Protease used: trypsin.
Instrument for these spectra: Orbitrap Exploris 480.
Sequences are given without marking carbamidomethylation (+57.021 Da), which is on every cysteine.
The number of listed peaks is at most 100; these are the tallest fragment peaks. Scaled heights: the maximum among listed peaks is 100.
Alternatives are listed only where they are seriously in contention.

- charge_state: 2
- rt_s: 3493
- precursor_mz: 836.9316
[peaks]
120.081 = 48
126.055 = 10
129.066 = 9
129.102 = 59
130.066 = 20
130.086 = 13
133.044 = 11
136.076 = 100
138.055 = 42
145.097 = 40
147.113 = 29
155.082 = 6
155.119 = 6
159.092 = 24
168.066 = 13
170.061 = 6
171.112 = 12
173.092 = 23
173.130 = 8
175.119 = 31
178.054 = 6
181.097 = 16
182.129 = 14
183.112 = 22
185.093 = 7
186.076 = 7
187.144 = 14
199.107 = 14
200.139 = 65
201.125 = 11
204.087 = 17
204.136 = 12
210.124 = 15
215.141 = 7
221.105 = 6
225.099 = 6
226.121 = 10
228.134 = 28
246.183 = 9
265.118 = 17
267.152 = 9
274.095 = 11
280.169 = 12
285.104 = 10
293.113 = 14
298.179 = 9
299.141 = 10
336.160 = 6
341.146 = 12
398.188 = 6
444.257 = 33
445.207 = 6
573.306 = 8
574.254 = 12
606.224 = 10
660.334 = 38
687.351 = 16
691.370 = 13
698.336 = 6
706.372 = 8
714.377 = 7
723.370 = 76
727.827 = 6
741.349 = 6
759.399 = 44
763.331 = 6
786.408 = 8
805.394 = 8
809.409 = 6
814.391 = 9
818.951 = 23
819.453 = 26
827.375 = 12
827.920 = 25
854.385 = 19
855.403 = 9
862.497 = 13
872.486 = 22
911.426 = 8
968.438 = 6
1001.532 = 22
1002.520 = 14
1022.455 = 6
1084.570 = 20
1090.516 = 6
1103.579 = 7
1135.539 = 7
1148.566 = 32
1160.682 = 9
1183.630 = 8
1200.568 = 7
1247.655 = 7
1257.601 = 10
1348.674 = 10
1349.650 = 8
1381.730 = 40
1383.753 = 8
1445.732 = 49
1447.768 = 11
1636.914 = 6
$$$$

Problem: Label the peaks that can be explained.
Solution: y1 (175.119), a2 (200.139), b2-H2O (210.124), b2 (228.134), int. VPT-H2O (280.169), int. VPT (298.179), y4 (444.257), y5 (573.306), int. PTVM[+15.9949]E (574.254), y6 (660.334), y13-CH4SO²⁺ (691.370), y13²⁺ (723.370), y7 (759.399), prec-H2O²⁺ (827.920), y8 (872.486), y9 (1001.532), y10-CH4SO (1084.570), y10 (1148.566), y11-CH4SO (1183.630), y12 (1348.674), y13-CH4SO (1381.730), y13 (1445.732)

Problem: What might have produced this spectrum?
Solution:
1. QVPTVM[+15.9949]EIVSEPATR (99%)

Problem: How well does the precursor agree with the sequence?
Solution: By calculation the m/z is 836.9324, which means an error of -0.9 ppm.